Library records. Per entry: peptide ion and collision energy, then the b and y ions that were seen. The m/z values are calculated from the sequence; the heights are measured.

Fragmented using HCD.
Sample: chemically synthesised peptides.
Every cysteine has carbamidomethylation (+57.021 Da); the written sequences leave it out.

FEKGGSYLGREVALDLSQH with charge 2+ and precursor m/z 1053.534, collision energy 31
156.077 100 y1
277.118 5 b2
284.135 15 y2
371.167 30 y3
462.235 4 b4
484.251 27 y4
519.256 1 b5
599.278 18 y5
712.362 8 y6
754.399 5 b14 2+
769.352 2 b7
783.400 9 y7
811.912 14 b15 2+
851.431 4 y16 2+
868.454 6 b16 2+
882.468 6 y8
911.970 6 b17 2+
915.479 14 y17 2+
976.000 10 b18 2+
1224.633 9 y11
1323.669 8 b12
1337.717 4 y12
1394.706 6 b13
1500.781 4 y13
1507.790 8 b14
1622.817 19 b15
1735.901 2 b16
1822.933 2 b17
1950.992 5 b18

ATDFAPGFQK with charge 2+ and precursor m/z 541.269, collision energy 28
147.113 3 y1
173.092 20 b2
275.171 4 y2
288.119 15 b3
288.661 2 y5 2+
422.240 3 y3
435.187 8 b4
479.261 4 y4
505.751 1 y9 2+
506.225 5 b5
576.314 100 y5
647.351 41 y6
794.420 27 y7
909.446 51 y8
1010.494 2 y9

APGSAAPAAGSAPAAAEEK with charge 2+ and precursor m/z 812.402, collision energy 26
147.113 3 y1
169.097 6 b2
226.119 3 b3
276.155 7 y2
313.151 16 b4
384.188 35 b5
405.198 4 y3
437.219 27 y9 2+
455.225 63 b6
476.235 6 y4
547.272 4 y5
552.278 4 b7
585.293 17 y13 2+
620.812 8 y14 2+
623.315 8 b8
694.352 11 b9
715.362 24 y7
751.373 2 b10
776.884 16 y18 2+
786.399 6 y8
838.405 3 b11
873.431 5 y9
909.442 7 b12
930.453 20 y10
1001.490 11 y11
1072.527 6 y12
1077.532 1 b14
1148.569 2 b15
1169.580 100 y13
1240.617 14 y14
1311.654 5 y15
1348.649 2 b17
1455.707 3 y17

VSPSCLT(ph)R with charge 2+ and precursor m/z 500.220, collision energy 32
175.119 58 y1
187.108 57 b2
407.170 100 y6 2+
450.686 14 y7 2+
629.248 13 y4
716.280 23 y5
813.332 85 y6
900.365 10 y7